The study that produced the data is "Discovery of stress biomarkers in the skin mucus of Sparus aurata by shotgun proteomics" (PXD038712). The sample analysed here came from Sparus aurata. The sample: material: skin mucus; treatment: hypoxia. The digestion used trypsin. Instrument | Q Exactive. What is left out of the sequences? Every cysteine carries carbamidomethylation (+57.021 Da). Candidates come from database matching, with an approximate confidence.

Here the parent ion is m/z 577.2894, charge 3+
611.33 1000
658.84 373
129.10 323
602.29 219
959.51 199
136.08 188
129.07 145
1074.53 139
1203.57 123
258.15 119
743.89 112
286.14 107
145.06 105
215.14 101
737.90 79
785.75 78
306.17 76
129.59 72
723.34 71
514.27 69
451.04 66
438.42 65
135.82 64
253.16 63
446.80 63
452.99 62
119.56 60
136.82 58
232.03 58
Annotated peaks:
1203.57,y(10)
602.29,y(10)++
723.34,y(12)++ +IE
First choice: QRIECADLNGQNRR
Assignment confidence: 60%
Precursor neutral mass: 1728.846 Da